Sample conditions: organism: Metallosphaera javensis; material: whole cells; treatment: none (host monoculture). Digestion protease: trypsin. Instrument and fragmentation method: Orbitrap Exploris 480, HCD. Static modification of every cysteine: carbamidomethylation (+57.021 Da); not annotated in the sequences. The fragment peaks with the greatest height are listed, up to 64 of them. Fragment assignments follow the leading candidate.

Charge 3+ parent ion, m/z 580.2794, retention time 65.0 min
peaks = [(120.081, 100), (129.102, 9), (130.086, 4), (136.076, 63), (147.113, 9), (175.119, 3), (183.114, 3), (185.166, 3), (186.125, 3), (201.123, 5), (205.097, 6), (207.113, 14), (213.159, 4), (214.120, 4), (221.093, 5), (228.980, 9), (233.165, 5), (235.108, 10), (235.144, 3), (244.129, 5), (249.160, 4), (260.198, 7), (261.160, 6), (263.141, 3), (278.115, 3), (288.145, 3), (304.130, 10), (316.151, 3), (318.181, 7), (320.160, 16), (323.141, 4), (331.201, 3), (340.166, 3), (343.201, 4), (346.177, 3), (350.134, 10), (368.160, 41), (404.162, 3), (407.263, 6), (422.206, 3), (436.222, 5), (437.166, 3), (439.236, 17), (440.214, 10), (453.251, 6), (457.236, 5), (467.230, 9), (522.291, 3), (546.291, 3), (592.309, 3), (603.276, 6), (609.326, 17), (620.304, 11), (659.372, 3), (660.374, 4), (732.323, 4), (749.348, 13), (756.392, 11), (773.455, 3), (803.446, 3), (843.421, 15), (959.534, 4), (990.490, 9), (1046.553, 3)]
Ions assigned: 147.113 = y1 +K | 260.198 = y2 +L | 407.263 = y3 +F | 522.291 = y4 +D | 609.326 = y5 +S | 756.392 = y6 +F | 843.421 = y7 +S | 990.490 = y8 +F | 244.129 = b2 +KD | 343.201 = b3 +V | 457.236 = b4 +N | 620.304 = b5 +Y | 749.348 = b6 +E | 129.102 = y1-H2O | 130.086 = y1-NH3 | 439.236 = b4-H2O | 440.214 = b4-NH3 | 603.276 = b5-NH3 | 732.323 = b6-NH3 | 592.309 = a5 | 186.125 = internal VN-CO | 207.113 = internal FS-CO | 214.120 = internal VN | 233.165 = internal FL-CO | 235.108 = internal FS | 261.160 = internal FL | 278.115 = internal NY | 350.134 = internal FSD | 437.166 = internal SFSD | 120.081 = immonium F | 136.076 = immonium Y
Peptide candidates:
1. KDVNYEFSFSDFLK (very high, 99%)
PTMs: none; Formula: C82H115N17O25; Monoisotopic mass: 1737.8250 Da; Mass error: -5.0 ppm; Explained intensity: 67%; Bonds covered: 12 of 13; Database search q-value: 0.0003; Precursor neutral mass: 1737.816 Da